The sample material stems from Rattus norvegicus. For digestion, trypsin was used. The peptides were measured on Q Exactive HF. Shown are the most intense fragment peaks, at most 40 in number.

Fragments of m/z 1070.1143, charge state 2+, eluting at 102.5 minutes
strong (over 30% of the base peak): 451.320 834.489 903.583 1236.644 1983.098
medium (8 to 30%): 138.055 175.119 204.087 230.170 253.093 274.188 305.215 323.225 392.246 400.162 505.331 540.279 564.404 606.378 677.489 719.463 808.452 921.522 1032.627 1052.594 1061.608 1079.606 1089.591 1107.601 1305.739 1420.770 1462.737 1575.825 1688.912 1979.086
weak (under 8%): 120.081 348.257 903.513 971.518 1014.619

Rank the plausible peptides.
[+304.2071]-SLTLDSWEPELLK[+304.2071] [firm]

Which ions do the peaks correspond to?
m/z 451.320: y1
m/z 564.404: y2
m/z 677.489: y3
m/z 903.583: y5
m/z 1032.627: y6
m/z 1305.739: y8
m/z 1420.770: y9
m/z 392.246: b1
m/z 505.331: b2
m/z 606.378: b3
m/z 719.463: b4
m/z 834.489: b5
m/z 921.522: b6
m/z 1107.601: b7
m/z 1236.644: b8
m/z 1462.737: b10
m/z 1575.825: b11
m/z 1688.912: b12
m/z 1014.619: y6-H2O
m/z 903.513: b6-H2O
m/z 1089.591: b7-H2O
m/z 1079.606: a7
m/z 1061.608: parent-NH3(2+)
m/z 305.215: intact tag

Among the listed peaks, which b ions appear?
b1, b2, b3, b4, b5, b6, b7, b8, b10, b11 and b12.

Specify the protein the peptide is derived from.
Arf-GAP with coiled-coil, ANK repeat and PH domain-containing protein (Acap3, A0A8I6A5L6), residues 457 to 469 (other genes whose proteins hold it: 1).

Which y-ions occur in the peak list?
y1, y2, y3, y5, y6, y8 and y9.